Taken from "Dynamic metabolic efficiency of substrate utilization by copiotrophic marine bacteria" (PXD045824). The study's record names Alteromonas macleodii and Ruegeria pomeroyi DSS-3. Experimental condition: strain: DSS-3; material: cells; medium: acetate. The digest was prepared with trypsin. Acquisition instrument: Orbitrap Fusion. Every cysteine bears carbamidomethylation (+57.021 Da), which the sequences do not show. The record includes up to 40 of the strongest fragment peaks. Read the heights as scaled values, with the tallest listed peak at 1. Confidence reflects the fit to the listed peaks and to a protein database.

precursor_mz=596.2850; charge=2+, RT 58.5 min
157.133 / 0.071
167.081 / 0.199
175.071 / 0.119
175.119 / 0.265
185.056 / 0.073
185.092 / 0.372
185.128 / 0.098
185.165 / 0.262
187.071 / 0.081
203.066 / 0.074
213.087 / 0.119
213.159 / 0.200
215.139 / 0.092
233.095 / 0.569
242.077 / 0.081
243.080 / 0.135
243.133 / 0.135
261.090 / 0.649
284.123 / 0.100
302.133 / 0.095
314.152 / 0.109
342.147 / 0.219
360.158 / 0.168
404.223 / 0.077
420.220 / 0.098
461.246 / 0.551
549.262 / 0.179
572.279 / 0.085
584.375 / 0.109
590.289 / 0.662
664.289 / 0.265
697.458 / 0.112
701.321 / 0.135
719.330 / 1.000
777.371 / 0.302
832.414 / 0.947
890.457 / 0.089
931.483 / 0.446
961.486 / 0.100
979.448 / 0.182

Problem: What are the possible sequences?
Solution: EMVLEEGGTAR (prob. 0.99)

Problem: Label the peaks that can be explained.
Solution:
175.119  y1
185.165  internal VL-CO
187.071  internal EG
213.159  internal VL
215.139  internal LE-CO
233.095  a2
243.080  b2-H2O
243.133  internal LE
261.090  b2
342.147  b3-H2O
360.158  b3
404.223  y4
461.246  y5
572.279  y6-H2O
590.289  y6
701.321  y7-H2O
719.330  y7
832.414  y8
931.483  y9

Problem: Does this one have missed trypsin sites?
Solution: Missed sites: 0.

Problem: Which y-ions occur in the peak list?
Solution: y1, y4, y5, y6, y7, y8 and y9.